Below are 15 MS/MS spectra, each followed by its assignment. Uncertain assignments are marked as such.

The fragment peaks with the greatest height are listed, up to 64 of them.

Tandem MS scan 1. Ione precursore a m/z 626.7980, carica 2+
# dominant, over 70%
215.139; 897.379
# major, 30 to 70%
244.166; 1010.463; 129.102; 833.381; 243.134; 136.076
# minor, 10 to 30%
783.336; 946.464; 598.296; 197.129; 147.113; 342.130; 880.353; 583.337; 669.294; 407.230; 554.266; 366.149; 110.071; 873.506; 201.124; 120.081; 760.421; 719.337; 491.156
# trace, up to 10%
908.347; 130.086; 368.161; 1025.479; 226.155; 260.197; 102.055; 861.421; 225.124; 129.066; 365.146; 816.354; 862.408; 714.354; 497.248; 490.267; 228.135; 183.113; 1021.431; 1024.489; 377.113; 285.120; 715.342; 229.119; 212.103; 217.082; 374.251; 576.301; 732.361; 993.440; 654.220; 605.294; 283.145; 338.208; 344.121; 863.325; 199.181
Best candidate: EIINNDM[Oxidation]YPK
Probability correct: 99%
Other candidates: n/a
Monoisotopic mass: 1251.5805 Da
Annotation:
- a1, 102.055
- y1-H2O, 129.102
- y1-NH3, 130.086
- imm Y, 136.076
- y1, 147.113
- a2, 215.139
- b2-H2O, 225.124
- y2-H2O, 226.155
- internal IN, 228.135
- b2, 243.134
- y2, 244.166
- b3-H2O, 338.208
- internal NND, 344.121
- internal NDM[Oxidation], 377.113
- y3, 407.230
- y4-CH4SO, 490.267
- internal NNDM[Oxidation], 491.156
- y4, 554.266
- y5-CH4SO, 605.294
- y5, 669.294
- y6-CH4SO, 719.337
- y6, 783.336
- y7-CH4SO, 833.381
- y7-NH3, 880.353
- y7, 897.379
- y8-CH4SO, 946.464
- y8-NH3, 993.440
- y8, 1010.463

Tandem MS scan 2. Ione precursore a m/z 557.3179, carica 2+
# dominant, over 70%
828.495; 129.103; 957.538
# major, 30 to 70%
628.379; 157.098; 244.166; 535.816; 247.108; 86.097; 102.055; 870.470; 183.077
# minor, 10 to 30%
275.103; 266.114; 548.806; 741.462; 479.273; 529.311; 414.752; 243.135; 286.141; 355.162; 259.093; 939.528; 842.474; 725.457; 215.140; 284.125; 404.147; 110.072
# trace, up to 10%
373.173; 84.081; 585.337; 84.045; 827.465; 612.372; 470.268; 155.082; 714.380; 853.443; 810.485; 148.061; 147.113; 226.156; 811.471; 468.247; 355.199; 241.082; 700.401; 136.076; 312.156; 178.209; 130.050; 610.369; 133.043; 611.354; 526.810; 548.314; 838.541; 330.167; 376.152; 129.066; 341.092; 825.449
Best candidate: [Acetyl]-IESIVREPK as its M+1 isotope
Probability correct: 90%
Other candidates: n/a
Monoisotopic mass: 1111.6237 Da
Annotation:
- imm E-H2O, 84.045
- imm K-NH3, 84.081
- imm L/I, 86.097
- imm E, 102.055
- y1-H2O, 129.103
- y1, 147.113
- y2-H2O, 226.156
- y2, 244.166
- internal ESI-H2O, 312.156
- internal ESI, 330.167
- y3-H2O, 355.199
- y7^2, 414.752
- y8-H2O^2, 470.268
- y8^2, 479.273
- y4, 529.311
- y5-H2O, 610.369
- y5-NH3, 611.354
- y5, 628.379
- y6, 741.462
- y7-H2O, 810.485
- y7-NH3, 811.471
- y7, 828.495
- y8-H2O, 939.528
- y8, 957.538

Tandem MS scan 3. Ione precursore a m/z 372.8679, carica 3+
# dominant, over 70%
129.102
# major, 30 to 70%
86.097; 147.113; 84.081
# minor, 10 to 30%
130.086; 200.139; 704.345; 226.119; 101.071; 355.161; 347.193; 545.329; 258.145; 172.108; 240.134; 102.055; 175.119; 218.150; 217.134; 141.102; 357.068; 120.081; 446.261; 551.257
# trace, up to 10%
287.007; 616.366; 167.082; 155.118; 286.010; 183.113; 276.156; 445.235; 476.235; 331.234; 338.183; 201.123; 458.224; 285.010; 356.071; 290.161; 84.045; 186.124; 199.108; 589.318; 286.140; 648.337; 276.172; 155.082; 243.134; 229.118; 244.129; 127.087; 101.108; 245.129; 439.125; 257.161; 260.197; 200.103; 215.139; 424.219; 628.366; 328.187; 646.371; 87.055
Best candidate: NLGKN[Deamidated]IDDVK
Probability correct: 75%
Other candidates: N[Deamidated]LGKNIDDVK (25%)
The doubt is over which residue is modified.
Annotation, assuming the first:
- imm K-NH3, 84.081
- imm L/I, 86.097
- a1, 87.055
- imm K, 101.108
- y1-H2O, 129.102
- y1-NH3, 130.086
- y1, 147.113
- a2, 200.139
- a3, 257.161
- y8^2, 445.235
- y4-H2O, 458.224
- y4, 476.235
- y5, 589.318
- y6, 704.345

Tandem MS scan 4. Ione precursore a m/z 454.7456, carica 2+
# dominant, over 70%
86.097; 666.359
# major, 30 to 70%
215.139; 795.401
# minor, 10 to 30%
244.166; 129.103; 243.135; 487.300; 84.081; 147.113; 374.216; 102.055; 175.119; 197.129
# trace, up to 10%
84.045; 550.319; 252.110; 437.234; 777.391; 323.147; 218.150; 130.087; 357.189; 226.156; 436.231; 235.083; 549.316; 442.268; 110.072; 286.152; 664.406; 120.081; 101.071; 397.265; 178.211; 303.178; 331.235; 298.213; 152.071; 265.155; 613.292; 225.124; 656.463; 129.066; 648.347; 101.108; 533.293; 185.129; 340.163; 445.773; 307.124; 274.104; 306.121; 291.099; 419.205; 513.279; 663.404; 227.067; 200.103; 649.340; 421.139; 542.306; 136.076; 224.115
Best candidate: no peptide assigned

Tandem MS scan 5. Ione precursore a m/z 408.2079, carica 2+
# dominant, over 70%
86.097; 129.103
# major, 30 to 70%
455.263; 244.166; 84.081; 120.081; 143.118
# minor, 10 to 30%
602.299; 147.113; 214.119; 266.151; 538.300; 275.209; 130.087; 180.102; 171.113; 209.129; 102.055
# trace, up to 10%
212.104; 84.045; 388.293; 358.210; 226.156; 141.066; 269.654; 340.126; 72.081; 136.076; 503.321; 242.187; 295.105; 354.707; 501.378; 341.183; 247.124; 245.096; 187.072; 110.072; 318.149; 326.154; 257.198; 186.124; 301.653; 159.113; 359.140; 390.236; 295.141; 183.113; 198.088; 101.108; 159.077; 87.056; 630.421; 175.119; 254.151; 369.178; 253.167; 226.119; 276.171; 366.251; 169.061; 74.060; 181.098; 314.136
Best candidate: [Acetyl]-GLM[Oxidation]PNPK as its M+1 isotope
Probability correct: 90%
Other candidates: n/a
Monoisotopic mass: 813.4055 Da
Annotation:
- imm K-NH3, 84.081
- imm L/I, 86.097
- imm N, 87.056
- imm K, 101.108
- y1-H2O, 129.103
- y1-NH3, 130.087
- y1, 147.113
- y2-H2O, 226.156
- y2, 244.166
- y5-CH4SO^2, 269.654
- y5^2, 301.653
- y3-NH3, 341.183
- y3, 358.210
- internal M[Oxidation]PN, 359.140
- y4, 455.263
- y5-CH4SO, 538.300
- y5, 602.299

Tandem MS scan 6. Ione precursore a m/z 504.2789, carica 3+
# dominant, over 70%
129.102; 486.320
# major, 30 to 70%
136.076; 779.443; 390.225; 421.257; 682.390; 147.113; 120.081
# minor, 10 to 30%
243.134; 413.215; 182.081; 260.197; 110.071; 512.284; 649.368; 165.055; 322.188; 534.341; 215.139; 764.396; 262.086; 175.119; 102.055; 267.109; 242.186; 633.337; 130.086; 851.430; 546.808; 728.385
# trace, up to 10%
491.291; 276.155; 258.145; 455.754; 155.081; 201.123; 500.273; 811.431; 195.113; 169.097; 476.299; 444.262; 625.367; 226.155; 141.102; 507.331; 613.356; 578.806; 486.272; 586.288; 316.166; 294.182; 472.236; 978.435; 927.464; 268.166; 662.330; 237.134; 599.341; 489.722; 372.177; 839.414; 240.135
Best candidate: unidentified

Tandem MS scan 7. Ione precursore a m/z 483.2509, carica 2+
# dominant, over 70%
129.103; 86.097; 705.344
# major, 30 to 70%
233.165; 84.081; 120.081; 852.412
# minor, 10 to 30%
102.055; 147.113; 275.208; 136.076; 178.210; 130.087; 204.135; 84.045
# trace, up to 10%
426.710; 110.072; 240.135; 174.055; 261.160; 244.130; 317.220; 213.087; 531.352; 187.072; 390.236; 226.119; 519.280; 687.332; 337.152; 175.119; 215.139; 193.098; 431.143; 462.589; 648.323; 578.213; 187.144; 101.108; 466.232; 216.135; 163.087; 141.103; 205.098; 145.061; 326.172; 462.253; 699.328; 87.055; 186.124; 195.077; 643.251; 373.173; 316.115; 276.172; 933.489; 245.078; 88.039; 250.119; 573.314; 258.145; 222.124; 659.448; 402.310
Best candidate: no confident match

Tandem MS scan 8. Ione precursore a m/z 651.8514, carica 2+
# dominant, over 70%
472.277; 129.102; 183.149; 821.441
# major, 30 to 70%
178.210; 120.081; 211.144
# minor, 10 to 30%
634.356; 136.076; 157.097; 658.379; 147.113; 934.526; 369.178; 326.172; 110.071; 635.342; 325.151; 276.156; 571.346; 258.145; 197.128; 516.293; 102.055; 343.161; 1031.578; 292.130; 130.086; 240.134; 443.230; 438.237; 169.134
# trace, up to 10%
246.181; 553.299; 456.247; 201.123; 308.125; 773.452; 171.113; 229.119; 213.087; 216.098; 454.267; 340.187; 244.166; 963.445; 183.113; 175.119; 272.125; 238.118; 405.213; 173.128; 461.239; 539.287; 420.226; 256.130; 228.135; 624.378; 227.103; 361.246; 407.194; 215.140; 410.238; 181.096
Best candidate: [Acetyl]-LDPIYSVPVEK as its M+1 isotope
Probability correct: 90%
Other candidates: n/a
Monoisotopic mass: 1300.6915 Da
Annotation:
- imm E, 102.055
- y1-H2O, 129.102
- y1-NH3, 130.086
- imm Y, 136.076
- y1, 147.113
- y2-H2O, 258.145
- y2, 276.156
- internal DPI, 326.172
- a3, 340.187
- y4-H2O, 454.267
- internal PIYS, 461.239
- y4, 472.277
- y9^2, 516.293
- y5, 571.346
- y6, 658.379
- y7, 821.441
- y8, 934.526
- y9, 1031.578

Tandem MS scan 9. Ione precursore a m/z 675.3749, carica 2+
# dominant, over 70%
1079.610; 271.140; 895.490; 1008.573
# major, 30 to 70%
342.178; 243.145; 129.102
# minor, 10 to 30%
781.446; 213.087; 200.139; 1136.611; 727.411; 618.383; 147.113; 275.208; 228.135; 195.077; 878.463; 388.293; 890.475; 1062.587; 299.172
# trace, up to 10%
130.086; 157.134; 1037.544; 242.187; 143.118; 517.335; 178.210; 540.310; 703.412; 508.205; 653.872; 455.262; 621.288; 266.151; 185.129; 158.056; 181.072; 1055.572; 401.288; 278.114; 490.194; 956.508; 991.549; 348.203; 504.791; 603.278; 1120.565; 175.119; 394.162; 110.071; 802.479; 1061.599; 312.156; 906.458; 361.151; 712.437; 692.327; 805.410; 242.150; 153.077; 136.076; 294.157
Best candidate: [Acetyl]-GGIALNYTELKK as its M+1 isotope
Probability correct: 90%
Other candidates: n/a
Monoisotopic mass: 1347.7398 Da
Annotation:
- y1-H2O, 129.102
- y1-NH3, 130.086
- imm Y, 136.076
- y1, 147.113
- internal IA-CO, 157.134
- internal IA, 185.129
- internal LN-CO, 200.139
- internal LN, 228.135
- a3, 242.150
- internal LK, 242.187
- y2, 275.208
- internal NY, 278.114
- internal ALN, 299.172
- y3, 388.293
- internal YTE, 394.162
- y8^2, 504.791
- internal NYTE, 508.205
- y4, 517.335
- y9^2, 540.310
- y5, 618.383
- y6, 781.446
- y7-NH3, 878.463
- y7, 895.490
- y8-NH3, 991.549
- y8, 1008.573
- y9-H2O, 1061.599
- y9-NH3, 1062.587
- y9, 1079.610

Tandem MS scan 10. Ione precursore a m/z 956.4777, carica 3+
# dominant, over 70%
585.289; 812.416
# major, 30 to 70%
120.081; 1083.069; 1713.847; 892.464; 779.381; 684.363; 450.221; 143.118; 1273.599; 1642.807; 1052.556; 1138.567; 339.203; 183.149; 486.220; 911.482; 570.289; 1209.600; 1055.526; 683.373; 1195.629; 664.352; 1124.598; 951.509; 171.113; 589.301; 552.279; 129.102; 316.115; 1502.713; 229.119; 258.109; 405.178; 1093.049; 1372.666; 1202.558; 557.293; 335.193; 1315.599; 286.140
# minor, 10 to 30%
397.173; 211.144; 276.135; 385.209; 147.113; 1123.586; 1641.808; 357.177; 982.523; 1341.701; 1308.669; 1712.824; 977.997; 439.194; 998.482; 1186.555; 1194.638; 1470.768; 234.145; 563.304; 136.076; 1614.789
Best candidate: AVEEGVVPGGGSTLIEVAM[Oxidation]YLDTIDTSK
Probability correct: 99%
Other candidates: n/a
Monoisotopic mass: 2866.4158 Da
Annotation:
- y1-H2O, 129.102
- imm Y, 136.076
- a2, 143.118
- y1, 147.113
- b2, 171.113
- y2, 234.145
- internal EGV, 286.140
- internal EEG, 316.115
- y3, 335.193
- internal EGVV, 385.209
- y4, 450.221
- b5, 486.220
- a6, 557.293
- y5, 563.304
- b6, 585.289
- y6, 664.352
- b7, 684.363
- y7, 779.381
- y8, 892.464
- y18-H2O^2, 977.997
- y9, 1055.526
- y10-CH4SO, 1138.567
- y10, 1202.558
- y11-CH4SO, 1209.600
- y11, 1273.599
- y12-CH4SO, 1308.669
- y12, 1372.666
- y14, 1614.789

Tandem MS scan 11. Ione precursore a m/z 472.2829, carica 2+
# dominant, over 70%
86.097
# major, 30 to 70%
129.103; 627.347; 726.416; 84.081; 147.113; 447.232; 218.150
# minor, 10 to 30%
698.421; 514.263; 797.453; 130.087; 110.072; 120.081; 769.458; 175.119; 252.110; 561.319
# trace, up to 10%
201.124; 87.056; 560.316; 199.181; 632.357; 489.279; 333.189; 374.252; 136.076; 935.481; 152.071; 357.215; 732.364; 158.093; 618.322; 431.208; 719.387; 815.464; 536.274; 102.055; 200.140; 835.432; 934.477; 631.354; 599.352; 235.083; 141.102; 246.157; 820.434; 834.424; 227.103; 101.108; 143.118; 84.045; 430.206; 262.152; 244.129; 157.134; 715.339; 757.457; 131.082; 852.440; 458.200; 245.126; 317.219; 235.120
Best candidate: no peptide assigned

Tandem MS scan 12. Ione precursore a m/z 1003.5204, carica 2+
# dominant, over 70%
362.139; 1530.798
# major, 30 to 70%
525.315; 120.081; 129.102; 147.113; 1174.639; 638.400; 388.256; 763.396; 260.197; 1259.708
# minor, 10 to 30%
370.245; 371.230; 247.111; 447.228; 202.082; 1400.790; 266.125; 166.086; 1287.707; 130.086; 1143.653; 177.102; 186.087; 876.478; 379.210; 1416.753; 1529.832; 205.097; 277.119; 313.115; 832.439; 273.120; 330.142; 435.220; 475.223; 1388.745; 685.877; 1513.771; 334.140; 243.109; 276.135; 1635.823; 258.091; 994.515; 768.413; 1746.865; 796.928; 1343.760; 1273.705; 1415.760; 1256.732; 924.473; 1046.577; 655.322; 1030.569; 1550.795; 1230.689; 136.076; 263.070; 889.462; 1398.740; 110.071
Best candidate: VM[Oxidation]DIPC[Carbamidomethyl]VGAGIIGSAISSNK as its M+1 isotope
Probability correct: 90%
Other candidates: n/a
Monoisotopic mass: 2004.0020 Da
Annotation:
- y1-H2O, 129.102
- y1-NH3, 130.086
- y1, 147.113
- internal GAG, 186.087
- b2, 247.111
- a3, 334.140
- b3, 362.139
- internal IIGS, 371.230
- y4, 435.220
- a4, 447.228
- b4, 475.223
- y8, 763.396
- y9, 876.478
- y11, 1046.577
- y13, 1174.639
- y14, 1273.705
- y16-NH3, 1513.771
- y16, 1530.798

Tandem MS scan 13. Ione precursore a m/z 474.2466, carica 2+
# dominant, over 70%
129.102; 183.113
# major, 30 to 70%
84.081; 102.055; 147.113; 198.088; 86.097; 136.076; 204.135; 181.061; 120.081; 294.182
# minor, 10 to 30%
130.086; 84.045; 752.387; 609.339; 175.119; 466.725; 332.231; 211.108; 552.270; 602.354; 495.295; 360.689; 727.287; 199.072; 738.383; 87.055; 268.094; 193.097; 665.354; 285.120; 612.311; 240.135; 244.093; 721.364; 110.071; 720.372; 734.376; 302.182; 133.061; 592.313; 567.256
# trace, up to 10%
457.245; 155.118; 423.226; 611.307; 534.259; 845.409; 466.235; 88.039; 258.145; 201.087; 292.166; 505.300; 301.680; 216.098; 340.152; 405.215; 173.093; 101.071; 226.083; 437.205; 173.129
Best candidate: [Acetyl]-E[Glu->pyro-Glu]KIEEFK as its M+1 isotope
Probability correct: 90%
Other candidates: n/a
Monoisotopic mass: 945.4807 Da
Annotation:
- imm E-H2O, 84.045
- imm K-NH3, 84.081
- imm L/I, 86.097
- imm E, 102.055
- imm F, 120.081
- y1-H2O, 129.102
- y1-NH3, 130.086
- y1, 147.113
- y2, 294.182
- y3-H2O, 405.215
- y3, 423.226
- y4-H2O, 534.259
- y4, 552.270
- y5, 665.354

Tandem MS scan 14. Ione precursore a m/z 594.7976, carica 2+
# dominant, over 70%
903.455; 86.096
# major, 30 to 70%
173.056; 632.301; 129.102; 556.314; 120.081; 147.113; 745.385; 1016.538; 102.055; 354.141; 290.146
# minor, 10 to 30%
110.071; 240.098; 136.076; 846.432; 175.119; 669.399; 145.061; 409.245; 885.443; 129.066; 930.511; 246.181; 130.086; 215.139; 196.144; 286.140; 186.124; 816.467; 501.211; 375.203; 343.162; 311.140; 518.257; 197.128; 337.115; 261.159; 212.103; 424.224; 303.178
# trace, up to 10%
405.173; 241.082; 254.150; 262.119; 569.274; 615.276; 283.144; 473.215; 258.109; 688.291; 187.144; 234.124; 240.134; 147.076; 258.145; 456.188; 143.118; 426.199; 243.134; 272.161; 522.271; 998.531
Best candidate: [Acetyl]-EIGTINLDDR as its M+1 isotope
Probability correct: 90%
Other candidates: n/a
Monoisotopic mass: 1186.5830 Da
Annotation:
- imm L/I, 86.096
- imm E, 102.055
- y1, 175.119
- internal IGT-H2O, 254.150
- internal IGT, 272.161
- y2, 290.146
- internal NLD, 343.162
- y3, 405.173
- y4, 518.257
- y5-NH3, 615.276
- y5, 632.301
- y6, 745.385
- y7, 846.432
- y8-H2O, 885.443
- y8, 903.455
- y9-H2O, 998.531
- y9, 1016.538

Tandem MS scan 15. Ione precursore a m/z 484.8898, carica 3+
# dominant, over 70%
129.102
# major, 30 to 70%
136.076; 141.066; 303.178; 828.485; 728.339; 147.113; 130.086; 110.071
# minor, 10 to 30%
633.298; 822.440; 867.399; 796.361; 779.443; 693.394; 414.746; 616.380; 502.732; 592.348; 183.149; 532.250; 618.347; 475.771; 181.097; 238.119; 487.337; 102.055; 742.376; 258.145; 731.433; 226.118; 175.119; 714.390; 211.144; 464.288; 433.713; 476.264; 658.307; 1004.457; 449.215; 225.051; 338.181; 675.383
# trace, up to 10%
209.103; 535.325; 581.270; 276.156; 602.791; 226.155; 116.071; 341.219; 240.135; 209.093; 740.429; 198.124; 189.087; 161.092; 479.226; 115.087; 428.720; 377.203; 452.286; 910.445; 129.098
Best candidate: M[Oxidation]TTVHAYTNDQR
Probability correct: 99%
Other candidates: n/a
Monoisotopic mass: 1451.6463 Da
Annotation:
- imm H, 110.071
- imm Y, 136.076
- y1, 175.119
- y2, 303.178
- internal TVH, 338.181
- y8^2, 502.732
- y4, 532.250
- y10^2, 602.791
- y5, 633.298
- y6, 796.361
- y7, 867.399
- y8, 1004.457

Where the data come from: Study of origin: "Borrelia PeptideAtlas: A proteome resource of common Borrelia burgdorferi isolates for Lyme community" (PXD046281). The sample material stems from Borreliella burgdorferi.